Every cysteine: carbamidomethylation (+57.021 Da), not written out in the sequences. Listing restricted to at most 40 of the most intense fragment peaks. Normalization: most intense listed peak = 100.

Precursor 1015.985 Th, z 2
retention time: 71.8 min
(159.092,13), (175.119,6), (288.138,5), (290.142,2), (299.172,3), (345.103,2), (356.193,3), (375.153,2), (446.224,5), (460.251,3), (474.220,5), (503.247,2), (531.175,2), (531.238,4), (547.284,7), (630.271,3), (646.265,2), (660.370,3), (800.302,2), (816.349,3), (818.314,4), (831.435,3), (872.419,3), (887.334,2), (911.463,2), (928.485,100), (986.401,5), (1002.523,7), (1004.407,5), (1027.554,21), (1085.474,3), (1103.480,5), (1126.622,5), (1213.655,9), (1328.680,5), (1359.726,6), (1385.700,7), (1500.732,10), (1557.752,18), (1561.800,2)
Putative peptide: VGMWGN[Deamidated]GDSVVPGNISGLDR, 0.99
Molecular formula: C86H135N25O30S
Calculated monoisotopic mass: 2029.9527 Da
Bond coverage: 14 of 19
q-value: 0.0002
Protein: Malic enzyme (PSYICH_LOCUS2304, A0A9P0CJJ4)
Measured neutral mass: 2029.955 Da
Fragment annotation: y1+ +R at 175.12, y4+ +GLD at 460.25, y5+ +S at 547.28, y6+ +I at 660.37, y8+ +GN at 831.44, y9+ +P at 928.49, y10+ +V at 1027.55, y11+ +V at 1126.62, y12+ +S at 1213.66, y13+ +D at 1328.68, y14+ +G at 1385.70, y15+ +N[Deamidated] at 1500.73, y16+ +G at 1557.75, y17++ +W at 872.42, b3+ +VGM at 288.14, b4+ +W at 474.22, b5+ +G at 531.24, b6+ +N[Deamidated] at 646.27, b8+ +GD at 818.31, b10+ +SV at 1004.41, b11+ +V at 1103.48, y9-NH3+ at 911.46, b8-H2O+ at 800.30, b9-H2O+ at 887.33, b10-H2O+ at 986.40, b11-H2O+ at 1085.47, a4+ at 446.22, a5+ at 503.25, int GN[Deamidated]GD at 345.10, immonium W at 159.09

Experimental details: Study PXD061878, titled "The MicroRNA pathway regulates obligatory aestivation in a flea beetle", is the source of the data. Sample: Psylliodes chrysocephalus. Sample conditions: material: whole body, adult females (pool of 4). The sample was digested using trypsin. Instrument and fragmentation method: Q Exactive, HCD.